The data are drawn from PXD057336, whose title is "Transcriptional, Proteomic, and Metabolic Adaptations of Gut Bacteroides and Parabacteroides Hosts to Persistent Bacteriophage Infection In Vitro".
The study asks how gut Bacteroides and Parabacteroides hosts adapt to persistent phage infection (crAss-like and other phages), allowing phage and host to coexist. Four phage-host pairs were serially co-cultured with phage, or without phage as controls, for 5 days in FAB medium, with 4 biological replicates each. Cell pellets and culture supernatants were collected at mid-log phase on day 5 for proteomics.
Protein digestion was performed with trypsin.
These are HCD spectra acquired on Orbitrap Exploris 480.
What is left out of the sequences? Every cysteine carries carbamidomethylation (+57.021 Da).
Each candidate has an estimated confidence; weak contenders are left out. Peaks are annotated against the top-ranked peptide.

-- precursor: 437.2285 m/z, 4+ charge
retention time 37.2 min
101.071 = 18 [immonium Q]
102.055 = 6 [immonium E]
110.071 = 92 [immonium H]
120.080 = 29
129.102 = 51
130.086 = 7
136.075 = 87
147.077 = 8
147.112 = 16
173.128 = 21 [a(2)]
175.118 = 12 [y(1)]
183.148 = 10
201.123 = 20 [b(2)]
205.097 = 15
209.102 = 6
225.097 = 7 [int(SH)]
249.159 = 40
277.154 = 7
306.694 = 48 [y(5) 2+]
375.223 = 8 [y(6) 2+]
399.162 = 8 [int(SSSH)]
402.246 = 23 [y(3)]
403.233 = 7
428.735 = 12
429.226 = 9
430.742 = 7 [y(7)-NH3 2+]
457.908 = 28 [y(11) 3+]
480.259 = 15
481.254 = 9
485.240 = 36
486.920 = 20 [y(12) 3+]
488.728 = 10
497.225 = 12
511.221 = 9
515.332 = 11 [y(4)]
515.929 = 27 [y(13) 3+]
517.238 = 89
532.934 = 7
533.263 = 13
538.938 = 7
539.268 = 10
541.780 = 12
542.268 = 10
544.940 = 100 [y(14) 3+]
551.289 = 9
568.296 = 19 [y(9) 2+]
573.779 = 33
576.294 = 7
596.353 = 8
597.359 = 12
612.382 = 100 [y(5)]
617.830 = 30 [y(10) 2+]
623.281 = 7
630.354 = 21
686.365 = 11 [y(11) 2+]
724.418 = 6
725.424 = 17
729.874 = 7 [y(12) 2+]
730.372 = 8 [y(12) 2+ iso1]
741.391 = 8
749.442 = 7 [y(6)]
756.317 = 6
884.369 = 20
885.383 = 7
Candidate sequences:
- LSSSHVEEQHPIVQR	0.99
Modified residues: none | Elemental formula: C74H120N24O25 | Monoisotopic mass: 1744.8856 Da | Error: -0.4 ppm | Share of listed intensity explained: 48% | Bonds covered: 11 of 14 | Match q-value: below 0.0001 | Residues the ladder does not order: E7-Q9, V13-Q14
Likely co-fragmented peptide: AHSIAAQGGINAAK (3+, m/z 436.91): y(1) 147.112, b(2) 209.102, y(4) 403.233, b(5) 480.259, b(6) 551.289, y(7) 630.354